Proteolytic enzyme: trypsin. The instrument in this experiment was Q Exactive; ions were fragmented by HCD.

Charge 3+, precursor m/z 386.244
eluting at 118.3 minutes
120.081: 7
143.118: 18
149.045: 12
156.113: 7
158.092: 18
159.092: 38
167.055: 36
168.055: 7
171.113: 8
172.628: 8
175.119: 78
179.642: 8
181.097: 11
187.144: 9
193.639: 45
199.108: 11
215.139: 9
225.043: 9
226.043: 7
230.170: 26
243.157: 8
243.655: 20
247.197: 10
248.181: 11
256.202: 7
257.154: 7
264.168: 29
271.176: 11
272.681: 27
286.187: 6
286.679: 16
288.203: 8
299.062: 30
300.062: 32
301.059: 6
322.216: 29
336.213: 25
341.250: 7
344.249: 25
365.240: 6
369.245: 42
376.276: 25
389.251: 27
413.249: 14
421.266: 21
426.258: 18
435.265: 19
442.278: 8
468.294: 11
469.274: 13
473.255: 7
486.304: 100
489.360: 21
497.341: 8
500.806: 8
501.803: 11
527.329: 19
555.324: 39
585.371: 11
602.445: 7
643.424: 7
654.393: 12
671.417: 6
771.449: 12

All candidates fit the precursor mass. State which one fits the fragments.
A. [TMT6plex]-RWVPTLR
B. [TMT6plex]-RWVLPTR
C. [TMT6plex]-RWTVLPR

Best fit: A
Matches (b and y ions) = 12 for A, 9 for B and 5 for C.

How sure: almost certain
Assignments: 486.304 y(4); 175.119 y(1); 193.639 b(1)^2+; 555.324 b(2)-17; 159.092 imm W; 389.251 y(3); 230.170 cleaved tag; 336.213 b(3)^2+; 243.655 y(4)^2+; 435.265 b(5)^2+; 426.258 b(5)-18^2+; 158.092 y(1)-17; 286.679 b(2)^2+; 469.274 y(4)-17; 771.449 y(6); 654.393 b(3)-17; 585.371 y(5); 468.294 y(4)-18; 271.176 y(2)-17; 181.097 int(PT-18); 199.108 int(PT); 187.144 int(TL-28); 215.139 int(TL); 288.203 y(2); 171.113 int(PT-28); 643.424 a(3); 671.417 b(3)